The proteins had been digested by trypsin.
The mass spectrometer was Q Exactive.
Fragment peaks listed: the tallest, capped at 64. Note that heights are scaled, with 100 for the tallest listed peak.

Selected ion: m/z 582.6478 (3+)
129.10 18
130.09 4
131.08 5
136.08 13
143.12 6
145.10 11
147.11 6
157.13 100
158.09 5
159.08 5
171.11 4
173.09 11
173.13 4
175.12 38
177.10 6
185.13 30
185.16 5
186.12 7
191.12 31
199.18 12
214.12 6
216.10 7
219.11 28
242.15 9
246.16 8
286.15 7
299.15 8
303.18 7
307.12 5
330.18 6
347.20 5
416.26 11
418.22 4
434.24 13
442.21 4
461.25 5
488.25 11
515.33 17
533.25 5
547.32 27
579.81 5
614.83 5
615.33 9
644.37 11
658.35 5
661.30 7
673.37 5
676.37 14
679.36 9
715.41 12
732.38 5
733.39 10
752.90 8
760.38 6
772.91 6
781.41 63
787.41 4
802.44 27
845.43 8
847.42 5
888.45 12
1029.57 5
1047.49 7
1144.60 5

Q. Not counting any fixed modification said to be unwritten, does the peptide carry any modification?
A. Negative.

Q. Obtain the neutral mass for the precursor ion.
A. The neutral mass is 1744.922 Da, from (m/z − 1.00728) × 3.

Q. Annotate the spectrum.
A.
131.08,int SA-CO
143.12,int LG-CO
157.13,a2
158.09,y1-NH3
159.08,int SA
171.11,int LG
175.12,y1
185.13,b2
242.15,b3
286.15,y2-NH3
303.18,y2
416.26,y3
418.22,int GFGR
515.33,y4
644.37,y5
679.36,y12^2
715.41,y6
752.90,y13^2
781.41,y14^2
802.44,y7
845.43,b8
1029.57,y9
1144.60,y10

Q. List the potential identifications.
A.
- ALGFGRDQVSAEVLQR, 99%

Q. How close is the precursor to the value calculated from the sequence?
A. Calculation gives m/z 582.6480, hence an error of -0.3 ppm.

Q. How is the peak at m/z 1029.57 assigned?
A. The ion observed at m/z 1029.57 is y9. It represents the last 9 residues (QVSAEVLQR), charge 1+.